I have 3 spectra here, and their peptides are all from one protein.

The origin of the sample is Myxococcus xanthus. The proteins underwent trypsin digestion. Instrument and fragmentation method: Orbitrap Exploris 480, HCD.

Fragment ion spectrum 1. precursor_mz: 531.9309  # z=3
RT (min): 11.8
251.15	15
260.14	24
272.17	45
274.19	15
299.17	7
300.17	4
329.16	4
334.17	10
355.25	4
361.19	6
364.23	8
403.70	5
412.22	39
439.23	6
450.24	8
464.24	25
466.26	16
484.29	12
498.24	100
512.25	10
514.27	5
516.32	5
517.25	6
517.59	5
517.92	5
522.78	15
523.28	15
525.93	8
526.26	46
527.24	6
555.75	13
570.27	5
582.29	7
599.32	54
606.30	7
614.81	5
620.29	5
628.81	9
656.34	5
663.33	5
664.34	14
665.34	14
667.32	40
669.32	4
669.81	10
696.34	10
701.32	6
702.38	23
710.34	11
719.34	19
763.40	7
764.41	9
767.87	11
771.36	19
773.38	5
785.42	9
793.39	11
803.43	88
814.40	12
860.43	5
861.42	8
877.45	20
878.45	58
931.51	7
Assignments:
y3: 439.23
y4: 570.27
y5: 667.32
y5 2+: 334.17
y6 2+: 412.22
y8 2+: 498.24
y9 2+: 555.75
y11 2+: 669.81
y12 2+: 719.34
b3: 355.25
b4: 484.29
b5: 599.32
b6: 656.34
b7: 771.36
b8 2+: 464.24
b11 2+: 628.81
b12 2+: 710.34
y6-NH3 2+: 403.70
b5-NH3: 582.29
b11-NH3 2+: 620.29
precursor-H2O 3+: 525.93
precursor-NH3 3+: 526.26
internal GDR: 329.16
Matches:
1. RVVEDGDRPMTYR | 99%
Looks chimeric with: LHLAENDPR, charge 2, m/z 532.78; its peaks: b2 251.15, y2 272.17, b3 364.23, y6 701.32, b7 793.39, y7 814.40

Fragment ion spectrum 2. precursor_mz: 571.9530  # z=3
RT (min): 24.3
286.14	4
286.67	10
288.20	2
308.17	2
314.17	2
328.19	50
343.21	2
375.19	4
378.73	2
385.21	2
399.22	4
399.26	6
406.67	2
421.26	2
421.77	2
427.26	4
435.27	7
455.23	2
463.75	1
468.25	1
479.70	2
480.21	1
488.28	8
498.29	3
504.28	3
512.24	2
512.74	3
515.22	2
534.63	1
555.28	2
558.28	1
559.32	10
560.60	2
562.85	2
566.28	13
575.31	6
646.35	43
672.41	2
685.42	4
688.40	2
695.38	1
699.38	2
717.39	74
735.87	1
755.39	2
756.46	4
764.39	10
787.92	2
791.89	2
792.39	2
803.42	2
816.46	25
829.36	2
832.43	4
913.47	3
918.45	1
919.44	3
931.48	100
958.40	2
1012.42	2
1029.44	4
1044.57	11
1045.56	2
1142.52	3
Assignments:
y2: 288.20
y3: 435.27
y4 2+: 286.67
y5: 685.42
y5 2+: 343.21
y6: 756.46
y6 2+: 378.73
y12 2+: 735.87
y13 2+: 764.39
b7: 829.36
b8: 958.40
b8 2+: 479.70
b9: 1029.44
b9 2+: 515.22
b10: 1142.52
y13-H2O 2+: 755.39
b7-NH3 2+: 406.67
b9-NH3: 1012.42
precursor-NH3 3+: 566.28
Matches:
1. WGGRENEEAIHFLR | 99%
Looks chimeric with: VLDVASALEAR, charge 2, m/z 572.32; its peaks: b3 328.19, y4 488.28, b5 498.29, y5 559.32, y6 646.35, y7 717.39, y8 816.46, y9 931.48, y10 1044.57

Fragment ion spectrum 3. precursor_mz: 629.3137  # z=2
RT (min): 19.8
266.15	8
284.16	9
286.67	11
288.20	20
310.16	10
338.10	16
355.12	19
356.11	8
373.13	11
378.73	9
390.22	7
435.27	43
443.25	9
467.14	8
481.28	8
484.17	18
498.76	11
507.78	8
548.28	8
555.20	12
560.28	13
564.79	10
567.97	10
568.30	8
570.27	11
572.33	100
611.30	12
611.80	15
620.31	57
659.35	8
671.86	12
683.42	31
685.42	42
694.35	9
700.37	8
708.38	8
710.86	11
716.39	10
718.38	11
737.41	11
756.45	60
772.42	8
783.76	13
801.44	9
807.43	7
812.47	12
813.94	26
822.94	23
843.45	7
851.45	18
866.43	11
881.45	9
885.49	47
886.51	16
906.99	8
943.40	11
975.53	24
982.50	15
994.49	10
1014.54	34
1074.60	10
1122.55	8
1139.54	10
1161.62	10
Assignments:
y2: 288.20
y3: 435.27
y4: 572.33
y5: 685.42
y6: 756.45
y6 2+: 378.73
y7: 885.49
y7 2+: 443.25
y8: 1014.54
y8 2+: 507.78
y9 2+: 564.79
b3: 373.13
y8-H2O 2+: 498.76
b3-H2O: 355.12
b3-NH3: 356.11
b4-H2O: 484.17
b5-H2O: 555.20
precursor-H2O 2+: 620.31
Matches:
1. ENEEAIHFLR | 99%

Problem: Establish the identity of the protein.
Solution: 1,4-alpha-glucan branching enzyme GlgB (glgB, Q1D654).

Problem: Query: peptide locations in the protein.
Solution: RVVEDGDRPMTYR (263-275), WGGRENEEAIHFLR (436-449), ENEEAIHFLR (440-449).

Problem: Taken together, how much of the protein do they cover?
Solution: The peptides include 27 of the 734 residues of the protein (4%).